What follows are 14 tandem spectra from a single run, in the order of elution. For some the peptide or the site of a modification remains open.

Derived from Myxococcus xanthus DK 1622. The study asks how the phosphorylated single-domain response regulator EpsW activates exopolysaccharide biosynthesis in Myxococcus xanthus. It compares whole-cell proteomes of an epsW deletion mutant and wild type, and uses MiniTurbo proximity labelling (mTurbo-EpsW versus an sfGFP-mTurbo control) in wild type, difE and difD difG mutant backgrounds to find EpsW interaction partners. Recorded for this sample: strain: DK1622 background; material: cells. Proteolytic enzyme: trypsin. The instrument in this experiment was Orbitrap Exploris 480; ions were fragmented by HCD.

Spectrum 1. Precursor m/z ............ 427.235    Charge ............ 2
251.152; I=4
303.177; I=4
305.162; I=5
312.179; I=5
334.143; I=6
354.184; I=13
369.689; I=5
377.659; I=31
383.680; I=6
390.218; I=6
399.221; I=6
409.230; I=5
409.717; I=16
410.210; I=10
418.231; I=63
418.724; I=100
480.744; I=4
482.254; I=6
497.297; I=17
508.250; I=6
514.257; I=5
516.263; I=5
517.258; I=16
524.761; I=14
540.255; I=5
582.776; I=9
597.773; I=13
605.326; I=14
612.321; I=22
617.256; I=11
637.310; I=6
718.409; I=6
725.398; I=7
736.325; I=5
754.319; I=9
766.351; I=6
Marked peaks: -
Call: none found

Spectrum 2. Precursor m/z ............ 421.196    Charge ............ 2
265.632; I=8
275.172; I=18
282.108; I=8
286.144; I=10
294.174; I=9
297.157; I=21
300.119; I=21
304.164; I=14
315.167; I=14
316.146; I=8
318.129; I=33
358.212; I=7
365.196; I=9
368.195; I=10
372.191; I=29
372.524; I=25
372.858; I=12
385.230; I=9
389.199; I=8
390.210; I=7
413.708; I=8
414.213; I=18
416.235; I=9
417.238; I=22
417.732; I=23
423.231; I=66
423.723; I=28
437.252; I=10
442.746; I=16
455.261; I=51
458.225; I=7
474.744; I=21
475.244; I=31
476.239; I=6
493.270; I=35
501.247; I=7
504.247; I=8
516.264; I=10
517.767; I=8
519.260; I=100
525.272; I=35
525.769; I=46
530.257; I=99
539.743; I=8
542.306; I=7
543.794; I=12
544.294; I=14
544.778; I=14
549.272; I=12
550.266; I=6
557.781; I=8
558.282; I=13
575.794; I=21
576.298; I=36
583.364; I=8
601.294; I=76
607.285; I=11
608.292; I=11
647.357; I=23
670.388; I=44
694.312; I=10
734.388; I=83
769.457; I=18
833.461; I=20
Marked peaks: -
Call: no confident match
Several fragments fit a peptide of similar m/z: ITTDVSKPM[+15.9949]AGK (3+, m/z 421.89): 275.172 y3 | 519.260 y5 | 647.357 y6 | 734.388 y7 | 833.461 y8

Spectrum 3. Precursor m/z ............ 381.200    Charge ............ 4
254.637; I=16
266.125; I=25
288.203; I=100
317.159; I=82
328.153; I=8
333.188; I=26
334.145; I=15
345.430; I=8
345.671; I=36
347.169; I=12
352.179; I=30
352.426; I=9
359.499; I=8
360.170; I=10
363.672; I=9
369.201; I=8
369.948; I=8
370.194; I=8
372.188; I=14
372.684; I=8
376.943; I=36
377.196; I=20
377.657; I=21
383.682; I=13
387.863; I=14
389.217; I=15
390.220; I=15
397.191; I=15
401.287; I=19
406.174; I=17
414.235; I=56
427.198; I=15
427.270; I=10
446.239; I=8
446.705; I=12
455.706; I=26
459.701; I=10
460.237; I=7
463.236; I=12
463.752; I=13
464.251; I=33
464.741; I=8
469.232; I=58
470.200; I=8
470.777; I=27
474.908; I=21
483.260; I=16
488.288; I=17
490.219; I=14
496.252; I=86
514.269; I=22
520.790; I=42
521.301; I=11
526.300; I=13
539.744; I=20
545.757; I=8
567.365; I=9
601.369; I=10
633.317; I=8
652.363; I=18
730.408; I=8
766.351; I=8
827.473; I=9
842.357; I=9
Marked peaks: -
Call: no peptide assigned

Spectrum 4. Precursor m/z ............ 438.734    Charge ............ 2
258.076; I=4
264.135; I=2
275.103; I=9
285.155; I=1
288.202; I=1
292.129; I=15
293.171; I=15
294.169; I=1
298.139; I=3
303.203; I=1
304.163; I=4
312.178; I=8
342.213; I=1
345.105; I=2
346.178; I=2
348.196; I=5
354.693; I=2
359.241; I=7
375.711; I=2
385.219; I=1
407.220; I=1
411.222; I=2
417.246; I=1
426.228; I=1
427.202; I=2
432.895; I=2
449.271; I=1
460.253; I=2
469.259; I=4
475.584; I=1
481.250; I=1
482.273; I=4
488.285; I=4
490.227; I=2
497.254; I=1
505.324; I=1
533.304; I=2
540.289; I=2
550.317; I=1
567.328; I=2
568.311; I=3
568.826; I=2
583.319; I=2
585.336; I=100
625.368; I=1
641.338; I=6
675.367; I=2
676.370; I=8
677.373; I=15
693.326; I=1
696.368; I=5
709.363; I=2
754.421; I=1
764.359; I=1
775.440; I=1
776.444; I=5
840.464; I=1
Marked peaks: 288.202 y2 +IR | 359.241 y3 +A | 488.285 y4 +E | 585.336 y5 +P | 293.171 y5^2+ | 292.129 b2 +YQ | 342.213 y3-NH3 | 567.328 y5-H2O | 568.311 y5-NH3 | 696.368 y6-NH3 | 348.196 y6-H2O^2+ | 275.103 b2-NH3 | 264.135 a2 | 298.139 internal-PEA | 411.222 internal-PEAI
Call: YQPEAIR, probability 80%
Likely also present: TDDNDITLDHR (3+, m/z 438.87): 312.178 y2 | 427.202 y3 | 540.289 y4 | 641.338 y5 | 754.421 y6

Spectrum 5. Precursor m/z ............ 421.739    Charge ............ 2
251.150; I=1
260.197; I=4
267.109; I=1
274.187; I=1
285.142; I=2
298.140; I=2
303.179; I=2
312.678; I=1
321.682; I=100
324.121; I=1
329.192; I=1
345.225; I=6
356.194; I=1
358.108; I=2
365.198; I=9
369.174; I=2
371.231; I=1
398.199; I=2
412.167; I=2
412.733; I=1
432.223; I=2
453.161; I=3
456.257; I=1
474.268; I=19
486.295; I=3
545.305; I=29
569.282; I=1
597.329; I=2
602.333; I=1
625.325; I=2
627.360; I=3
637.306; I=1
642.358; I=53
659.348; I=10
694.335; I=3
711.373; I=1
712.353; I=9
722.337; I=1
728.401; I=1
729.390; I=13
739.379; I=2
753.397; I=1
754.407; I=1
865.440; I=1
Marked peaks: 274.187 y2 +VR | 345.225 y3 +A | 474.268 y4 +E | 545.305 y5 +A | 642.358 y6 +P | 321.682 y6^2+ | 729.390 y7 +S | 365.198 y7^2+ | 456.257 y4-H2O | 625.325 y6-NH3 | 312.678 y6-H2O^2+ | 711.373 y7-H2O | 356.194 y7-H2O^2+ | 412.733 p-H2O^2+ | 298.140 internal-PAE | 369.174 internal-PAEA
Call: ISPAEAVR, probability 98%
Likely also present: KEHIAIHEAGR (3+, m/z 420.90): 303.179 y3 | 432.223 y4 | 569.282 y5 | 753.397 y7

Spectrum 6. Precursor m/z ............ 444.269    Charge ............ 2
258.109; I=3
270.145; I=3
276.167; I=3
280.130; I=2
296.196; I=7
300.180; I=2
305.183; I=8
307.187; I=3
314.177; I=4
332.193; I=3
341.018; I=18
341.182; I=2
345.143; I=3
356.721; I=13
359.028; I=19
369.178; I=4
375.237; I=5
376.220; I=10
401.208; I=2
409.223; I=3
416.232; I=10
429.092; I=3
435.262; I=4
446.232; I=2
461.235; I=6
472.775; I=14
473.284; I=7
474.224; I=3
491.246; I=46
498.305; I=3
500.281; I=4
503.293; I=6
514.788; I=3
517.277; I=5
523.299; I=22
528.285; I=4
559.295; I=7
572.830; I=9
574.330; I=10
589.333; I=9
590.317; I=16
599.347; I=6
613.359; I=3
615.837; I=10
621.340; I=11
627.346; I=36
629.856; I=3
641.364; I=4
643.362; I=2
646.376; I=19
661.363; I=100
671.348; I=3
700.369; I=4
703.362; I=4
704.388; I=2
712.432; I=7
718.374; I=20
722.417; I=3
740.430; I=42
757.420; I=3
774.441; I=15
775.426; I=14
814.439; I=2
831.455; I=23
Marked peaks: 276.167 y2 +TR | 375.237 y3 +V | 503.293 y4 +Q | 574.330 y5 +A | 661.363 y6 +S | 774.441 y7 +L | 757.420 y7-NH3 | 296.196 b3-H2O | 435.262 p-H2O^2+
Call: LLSAQVTR, probability 98%
Likely also present: ANVTLLEKENAK (3+, m/z 443.92): 332.193 y3 | 461.235 y4 | 589.333 y5 | 718.374 y6 | 831.455 y7

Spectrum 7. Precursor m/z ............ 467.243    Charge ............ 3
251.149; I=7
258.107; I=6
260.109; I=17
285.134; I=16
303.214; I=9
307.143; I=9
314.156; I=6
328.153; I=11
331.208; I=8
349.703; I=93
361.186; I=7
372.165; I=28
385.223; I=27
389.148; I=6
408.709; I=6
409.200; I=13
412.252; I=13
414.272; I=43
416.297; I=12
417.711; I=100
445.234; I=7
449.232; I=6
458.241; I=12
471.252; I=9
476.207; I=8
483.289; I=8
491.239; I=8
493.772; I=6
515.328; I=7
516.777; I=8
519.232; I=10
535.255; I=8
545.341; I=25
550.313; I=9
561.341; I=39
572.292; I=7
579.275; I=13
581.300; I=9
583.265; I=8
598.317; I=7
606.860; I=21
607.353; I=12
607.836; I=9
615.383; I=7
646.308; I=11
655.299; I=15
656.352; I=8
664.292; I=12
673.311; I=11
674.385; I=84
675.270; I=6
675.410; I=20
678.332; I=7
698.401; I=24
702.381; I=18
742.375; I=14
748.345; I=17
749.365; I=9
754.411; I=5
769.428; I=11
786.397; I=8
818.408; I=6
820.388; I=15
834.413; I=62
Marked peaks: -
Call: no reliable match

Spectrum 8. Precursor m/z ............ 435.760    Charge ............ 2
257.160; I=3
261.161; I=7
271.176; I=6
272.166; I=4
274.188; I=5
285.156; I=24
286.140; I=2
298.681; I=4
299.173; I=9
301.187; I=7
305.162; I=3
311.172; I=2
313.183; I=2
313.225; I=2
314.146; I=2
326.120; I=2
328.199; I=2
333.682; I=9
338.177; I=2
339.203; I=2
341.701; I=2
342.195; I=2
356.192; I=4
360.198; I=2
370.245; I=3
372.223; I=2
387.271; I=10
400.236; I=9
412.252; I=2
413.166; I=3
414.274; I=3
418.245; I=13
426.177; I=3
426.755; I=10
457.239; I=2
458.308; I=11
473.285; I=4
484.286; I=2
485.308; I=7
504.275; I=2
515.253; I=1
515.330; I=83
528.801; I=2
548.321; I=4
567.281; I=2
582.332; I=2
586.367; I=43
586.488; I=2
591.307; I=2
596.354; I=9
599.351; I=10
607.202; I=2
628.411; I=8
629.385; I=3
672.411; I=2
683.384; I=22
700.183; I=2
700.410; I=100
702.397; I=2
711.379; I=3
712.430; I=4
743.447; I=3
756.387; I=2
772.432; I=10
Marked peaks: 274.188 y2 +VR | 387.271 y3 +L | 458.308 y4 +A | 515.330 y5 +G | 586.367 y6 +A | 700.410 y7 +N | 285.156 b3 +GIN | 356.192 b4 +A | 370.245 y3-NH3 | 683.384 y7-NH3 | 342.195 y7-NH3^2+ | 257.160 a3 | 328.199 a4 | 426.755 p-H2O^2+ | 299.173 internal-INA | 314.146 internal-NAGA
Call: GINAGALVR, probability 98%

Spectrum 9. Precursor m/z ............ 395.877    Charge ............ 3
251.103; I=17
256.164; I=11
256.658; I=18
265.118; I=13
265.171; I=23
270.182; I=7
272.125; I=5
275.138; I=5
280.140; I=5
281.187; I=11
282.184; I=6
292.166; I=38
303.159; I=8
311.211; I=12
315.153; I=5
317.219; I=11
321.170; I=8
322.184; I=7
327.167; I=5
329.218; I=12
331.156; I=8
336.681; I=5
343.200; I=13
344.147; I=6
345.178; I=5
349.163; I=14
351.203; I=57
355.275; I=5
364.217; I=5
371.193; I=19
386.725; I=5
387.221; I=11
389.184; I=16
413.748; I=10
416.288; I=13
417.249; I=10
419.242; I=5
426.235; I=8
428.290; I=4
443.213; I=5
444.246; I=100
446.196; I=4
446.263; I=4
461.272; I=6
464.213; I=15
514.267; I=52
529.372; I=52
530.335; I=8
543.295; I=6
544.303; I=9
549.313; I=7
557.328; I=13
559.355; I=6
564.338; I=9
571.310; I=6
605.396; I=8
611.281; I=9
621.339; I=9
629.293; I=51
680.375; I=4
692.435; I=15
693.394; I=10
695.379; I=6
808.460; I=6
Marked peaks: -
Call: no reliable match

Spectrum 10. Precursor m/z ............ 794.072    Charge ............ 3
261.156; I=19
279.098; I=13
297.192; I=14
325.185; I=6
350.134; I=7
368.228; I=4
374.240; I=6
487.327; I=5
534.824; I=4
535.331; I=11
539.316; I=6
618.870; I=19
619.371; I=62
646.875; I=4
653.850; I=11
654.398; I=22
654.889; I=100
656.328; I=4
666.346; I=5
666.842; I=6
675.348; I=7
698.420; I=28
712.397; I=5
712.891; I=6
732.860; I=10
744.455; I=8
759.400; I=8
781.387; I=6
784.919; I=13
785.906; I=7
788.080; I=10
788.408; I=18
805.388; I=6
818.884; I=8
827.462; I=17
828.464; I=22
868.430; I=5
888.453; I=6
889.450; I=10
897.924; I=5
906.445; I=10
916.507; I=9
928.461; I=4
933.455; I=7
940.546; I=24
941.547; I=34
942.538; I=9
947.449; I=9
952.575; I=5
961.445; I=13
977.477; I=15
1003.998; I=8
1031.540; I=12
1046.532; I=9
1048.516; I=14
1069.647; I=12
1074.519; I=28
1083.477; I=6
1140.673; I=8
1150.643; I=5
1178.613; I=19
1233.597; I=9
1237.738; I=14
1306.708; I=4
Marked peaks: -
Call: none found

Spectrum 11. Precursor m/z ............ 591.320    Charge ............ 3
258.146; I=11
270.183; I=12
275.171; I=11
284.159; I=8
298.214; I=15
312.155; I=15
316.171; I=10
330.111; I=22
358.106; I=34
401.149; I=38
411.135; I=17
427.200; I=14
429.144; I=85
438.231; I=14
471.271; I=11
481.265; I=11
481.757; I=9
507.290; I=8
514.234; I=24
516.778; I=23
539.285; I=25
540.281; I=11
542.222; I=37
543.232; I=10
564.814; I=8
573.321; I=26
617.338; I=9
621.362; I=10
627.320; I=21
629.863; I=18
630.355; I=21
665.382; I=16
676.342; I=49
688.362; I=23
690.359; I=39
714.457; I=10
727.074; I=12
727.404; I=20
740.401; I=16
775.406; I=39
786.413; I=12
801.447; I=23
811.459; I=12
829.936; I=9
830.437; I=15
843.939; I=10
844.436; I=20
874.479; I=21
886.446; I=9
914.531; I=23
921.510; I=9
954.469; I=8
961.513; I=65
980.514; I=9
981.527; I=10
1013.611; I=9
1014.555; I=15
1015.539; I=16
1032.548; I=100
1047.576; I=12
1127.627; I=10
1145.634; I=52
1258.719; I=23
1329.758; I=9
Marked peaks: -
Call: unknown

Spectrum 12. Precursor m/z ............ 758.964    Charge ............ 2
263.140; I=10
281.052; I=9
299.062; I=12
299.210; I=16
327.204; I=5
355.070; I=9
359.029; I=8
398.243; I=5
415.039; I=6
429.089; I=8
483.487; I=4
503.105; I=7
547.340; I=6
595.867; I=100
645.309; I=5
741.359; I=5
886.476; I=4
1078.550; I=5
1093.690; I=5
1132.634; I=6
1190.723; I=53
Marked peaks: -
Call: unknown

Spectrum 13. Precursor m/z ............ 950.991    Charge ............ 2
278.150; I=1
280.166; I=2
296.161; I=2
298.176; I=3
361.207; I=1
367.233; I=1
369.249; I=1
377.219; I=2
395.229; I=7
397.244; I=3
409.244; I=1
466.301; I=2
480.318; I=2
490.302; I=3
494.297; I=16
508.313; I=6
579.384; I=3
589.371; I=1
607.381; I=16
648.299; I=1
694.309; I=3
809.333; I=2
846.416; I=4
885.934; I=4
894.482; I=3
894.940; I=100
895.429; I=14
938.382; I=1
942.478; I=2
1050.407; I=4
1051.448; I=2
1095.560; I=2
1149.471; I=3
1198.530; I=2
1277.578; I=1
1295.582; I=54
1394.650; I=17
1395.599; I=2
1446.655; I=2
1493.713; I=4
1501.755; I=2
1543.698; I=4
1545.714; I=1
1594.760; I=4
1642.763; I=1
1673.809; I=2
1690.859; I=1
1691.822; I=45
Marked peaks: -
Call: none found
Several fragments fit a peptide of similar m/z: IPPTVVPFLEDMSDDVK (2+, m/z 951.48): 361.207 y3 | 409.244 b4 | 508.313 b5 | 607.381 b6 | 694.309 y6 | 809.333 y7 | 938.382 y8 | 1198.530 y10 | 1295.582 y11 | 1394.650 y12 | 1493.713 y13 | 1594.760 y14 | 1691.822 y15

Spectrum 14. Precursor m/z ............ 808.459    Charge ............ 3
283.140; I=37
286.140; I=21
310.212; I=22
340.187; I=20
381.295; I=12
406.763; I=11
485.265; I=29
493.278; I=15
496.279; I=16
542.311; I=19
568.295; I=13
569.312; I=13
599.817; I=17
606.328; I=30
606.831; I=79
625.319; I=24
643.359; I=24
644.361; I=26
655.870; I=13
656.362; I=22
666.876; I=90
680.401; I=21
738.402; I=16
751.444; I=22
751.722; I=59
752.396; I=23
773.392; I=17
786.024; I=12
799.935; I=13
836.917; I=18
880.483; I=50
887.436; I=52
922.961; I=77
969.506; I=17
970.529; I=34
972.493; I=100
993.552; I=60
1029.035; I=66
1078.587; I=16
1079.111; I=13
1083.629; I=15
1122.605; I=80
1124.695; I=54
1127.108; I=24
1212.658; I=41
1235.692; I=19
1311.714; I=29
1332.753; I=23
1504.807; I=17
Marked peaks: -
Call: no confident match
Several fragments fit a peptide of similar m/z: LGDPIELEALSSVFK (2+, m/z 809.44): 286.140 b3 | 496.279 b5 | 625.319 b6 | 680.401 y6 | 738.402 b7 | 880.483 y8 | 1122.605 y10 | 1235.692 y11